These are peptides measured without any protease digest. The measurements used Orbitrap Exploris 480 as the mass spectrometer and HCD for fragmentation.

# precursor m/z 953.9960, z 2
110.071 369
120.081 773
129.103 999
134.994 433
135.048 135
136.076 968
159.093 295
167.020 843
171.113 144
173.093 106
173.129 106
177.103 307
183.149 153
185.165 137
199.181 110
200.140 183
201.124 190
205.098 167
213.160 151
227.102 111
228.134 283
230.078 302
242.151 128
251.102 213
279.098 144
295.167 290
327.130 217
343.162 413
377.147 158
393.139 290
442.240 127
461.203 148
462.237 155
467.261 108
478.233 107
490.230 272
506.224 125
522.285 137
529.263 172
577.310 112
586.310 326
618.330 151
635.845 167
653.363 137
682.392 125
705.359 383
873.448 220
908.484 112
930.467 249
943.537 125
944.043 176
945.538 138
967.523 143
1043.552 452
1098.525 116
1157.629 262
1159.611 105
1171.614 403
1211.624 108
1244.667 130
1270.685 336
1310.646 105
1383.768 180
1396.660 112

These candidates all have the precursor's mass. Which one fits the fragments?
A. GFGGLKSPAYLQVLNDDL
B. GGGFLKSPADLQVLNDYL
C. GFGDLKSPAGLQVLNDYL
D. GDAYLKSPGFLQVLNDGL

Candidate C.

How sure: very high
Annotation:
120.081 Imm-F
136.076 Imm-Y
171.113 internal-GL
177.103 a2+
185.165 internal-VL-CO
200.140 internal-QV-CO
205.098 b2+
213.160 internal-VL
228.134 internal-QV
230.078 internal-ND
242.151 internal-LQ
251.102 internal-DY-CO
279.098 internal-DY
295.167 y2+
343.162 internal-LND
377.147 b4+
393.139 internal-NDY
462.237 a5+
467.261 internal-PAGLQ
490.230 b5+
506.224 y4-H2O+
522.285 b11++
577.310 b12-H2O++
586.310 b12++
618.330 b6+
635.845 b13++
705.359 b7+
873.448 b9+
930.467 b10+
1043.552 b11+
1171.614 b12+
1270.685 b13+
1383.768 b14+